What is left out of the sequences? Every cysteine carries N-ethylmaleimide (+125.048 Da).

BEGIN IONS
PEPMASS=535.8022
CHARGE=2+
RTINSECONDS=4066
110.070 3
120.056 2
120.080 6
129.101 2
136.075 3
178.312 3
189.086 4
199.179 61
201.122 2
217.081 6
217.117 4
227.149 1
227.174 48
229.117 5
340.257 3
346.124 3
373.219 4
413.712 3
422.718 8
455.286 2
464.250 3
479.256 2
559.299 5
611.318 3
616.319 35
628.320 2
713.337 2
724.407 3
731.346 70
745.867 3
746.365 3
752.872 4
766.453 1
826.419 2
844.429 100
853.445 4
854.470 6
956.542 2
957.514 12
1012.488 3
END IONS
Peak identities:
ion	m/z
y2 +PT	217.117
y3 +R	373.219
y4 +W	559.299
y5 +G	616.319
y6 +N[+0.9840]	731.346
y7 +I	844.429
y7(2+)	422.718
y8 +L	957.514
y8(2+)	479.256
b2 +LL	227.174
b3 +I	340.257
b4 +N[+0.9840]	455.286
y6-H2O	713.337
y7-H2O	826.419
y7-H2O(2+)	413.712
a2	199.179
int(IN[+0.9840]-CO)	201.122
int(IN[+0.9840])	229.117
Match: LLIN[+0.9840]GWRPT
Confidence in the match: 99%
Modifications: deamidation on N4; Elemental formula: C50H79N13O13; Theoretical neutral mass: 1069.5920 Da; Precursor error: -2.0 ppm; Explained intensity: 84%; Cleavages seen: 7 of 8; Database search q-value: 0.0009; Order taken from the database: P8-T9

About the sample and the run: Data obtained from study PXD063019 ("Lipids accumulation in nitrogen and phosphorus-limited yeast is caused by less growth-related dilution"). The study covers Yarrowia lipolytica and Rhodotorula toruloides. Conditions of this sample: strain: IFO0880; material: cells; method: label-free data-dependent acquisition, Orbitrap Fusion Lumos. The digest was prepared with trypsin. The data were collected using HCD fragmentation.